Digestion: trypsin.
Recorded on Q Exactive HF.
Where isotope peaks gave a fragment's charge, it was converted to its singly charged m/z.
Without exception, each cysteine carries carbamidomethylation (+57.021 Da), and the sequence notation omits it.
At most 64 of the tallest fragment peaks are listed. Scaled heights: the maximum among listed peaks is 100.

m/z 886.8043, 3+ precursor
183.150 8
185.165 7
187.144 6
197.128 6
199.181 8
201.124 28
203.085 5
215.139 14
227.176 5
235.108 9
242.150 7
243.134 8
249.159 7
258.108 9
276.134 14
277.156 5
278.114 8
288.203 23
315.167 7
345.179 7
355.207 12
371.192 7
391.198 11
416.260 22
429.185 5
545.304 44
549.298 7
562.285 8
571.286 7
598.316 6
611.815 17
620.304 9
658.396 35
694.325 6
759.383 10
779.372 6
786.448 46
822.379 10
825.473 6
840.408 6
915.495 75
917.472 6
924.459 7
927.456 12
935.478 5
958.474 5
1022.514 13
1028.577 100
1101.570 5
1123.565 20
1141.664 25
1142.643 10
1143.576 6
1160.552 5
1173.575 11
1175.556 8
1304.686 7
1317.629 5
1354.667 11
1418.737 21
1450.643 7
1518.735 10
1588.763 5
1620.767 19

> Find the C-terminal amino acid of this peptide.
The residue is arginine (R).

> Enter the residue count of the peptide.
A total of 23 residues.

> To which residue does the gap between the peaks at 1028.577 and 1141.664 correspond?
The match is leucine or isoleucine (L/I): gap 113.087, residue mass 113.084.

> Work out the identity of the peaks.
288.203 = y2 +IR; 416.260 = y3 +Q; 545.304 = y4 +E; 658.396 = y5 +I; 786.448 = y6 +Q; 915.495 = y7 +E; 1028.577 = y8 +L; 1141.664 = y9 +L; 1418.737 = y11 +NY; 201.124 = b2 +TV; 345.179 = b4 +GS; 927.456 = b9; 1354.667 = b13; 1022.514 = b10-H2O; 1123.565 = b11-H2O; 187.144 = LT-CO internal; 197.128 = LT-H2O internal; 199.181 = IL-CO internal; 215.139 = LT internal; 227.176 = IL internal; 242.150 = QI internal; 243.134 = EI internal; 249.159 = YL-CO internal; 258.108 = EQ internal; 277.156 = YL internal; 278.114 = NY internal; 315.167 = TVN internal; 371.192 = LEQ internal; 391.198 = NYL internal

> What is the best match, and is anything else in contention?
1) TVGSPENEILTVNYLLEQIEQIR: secure

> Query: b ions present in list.
b2, b4, b9 and b13.